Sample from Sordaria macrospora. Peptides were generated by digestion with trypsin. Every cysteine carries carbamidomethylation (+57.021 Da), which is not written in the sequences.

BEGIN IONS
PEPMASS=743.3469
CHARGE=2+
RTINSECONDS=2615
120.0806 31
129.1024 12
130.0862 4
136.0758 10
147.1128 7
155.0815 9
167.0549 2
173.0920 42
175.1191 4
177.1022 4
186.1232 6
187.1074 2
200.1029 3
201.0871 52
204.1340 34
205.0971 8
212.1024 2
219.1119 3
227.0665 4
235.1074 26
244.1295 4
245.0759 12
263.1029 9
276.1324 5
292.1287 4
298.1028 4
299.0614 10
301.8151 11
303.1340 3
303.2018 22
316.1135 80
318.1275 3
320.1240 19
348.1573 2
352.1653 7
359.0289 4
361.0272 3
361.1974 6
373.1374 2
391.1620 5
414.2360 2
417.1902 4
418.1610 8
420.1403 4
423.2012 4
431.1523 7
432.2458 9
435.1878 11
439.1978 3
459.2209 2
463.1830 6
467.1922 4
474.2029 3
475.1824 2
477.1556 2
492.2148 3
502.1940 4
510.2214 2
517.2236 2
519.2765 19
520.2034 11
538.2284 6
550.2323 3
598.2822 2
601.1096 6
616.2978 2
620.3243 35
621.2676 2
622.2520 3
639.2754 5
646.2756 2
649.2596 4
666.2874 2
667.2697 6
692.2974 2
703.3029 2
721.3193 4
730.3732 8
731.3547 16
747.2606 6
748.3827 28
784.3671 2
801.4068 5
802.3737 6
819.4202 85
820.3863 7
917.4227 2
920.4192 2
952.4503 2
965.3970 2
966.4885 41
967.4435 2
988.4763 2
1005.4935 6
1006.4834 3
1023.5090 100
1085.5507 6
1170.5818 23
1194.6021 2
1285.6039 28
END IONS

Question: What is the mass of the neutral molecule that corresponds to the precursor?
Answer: Multiplying (m/z − 1.00728) by 2 gives a neutral mass of 1484.679 Da.

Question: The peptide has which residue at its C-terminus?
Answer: Lysine, i.e. K.

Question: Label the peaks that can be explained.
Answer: y1+ +K (147.1128); y2+ +G (204.1340); y3+ +V (303.2018); y4+ +E (432.2458); y5+ +S (519.2765); y6+ +T (620.3243); y7+ +Q (748.3827); y8+ +A (819.4202); y9+ +F (966.4885); y10+ +G (1023.5090); y11+ +F (1170.5818); y12+ +D (1285.6039); b2+ +AE (201.0871); b3+ +D (316.1135); b4+ +F (463.1830); b5+ +G (520.2034); b6+ +F (667.2697); y1-H2O+ (129.1024); y1-NH3+ (130.0862); y2-H2O+ (186.1232); y2-NH3+ (187.1074); y4-H2O+ (414.2360); y7-H2O+ (730.3732); y7-NH3+ (731.3547); y8-H2O+ (801.4068); y10-H2O+ (1005.4935); y10-NH3+ (1006.4834); b3-H2O+ (298.1028); b5-H2O+ (502.1940); b6-H2O+ (649.2596); a2+ (173.0920); a4+ (435.1878); a6+ (639.2754); FG-CO internal (177.1022); AQ internal (200.1029); FG internal (205.0971); FA internal (219.1119); ED-H2O internal (227.0665); DF-CO internal (235.1074); ED internal (245.0759); DF internal (263.1029); GFA internal (276.1324); TSE internal (318.1275); DFG internal (320.1240); FGF internal (352.1653); FGFA internal (423.2012); DFGF internal (467.1922); imm(F) (120.0806)

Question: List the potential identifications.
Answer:
  AEDFGFAQTSEVGK, probability 0.99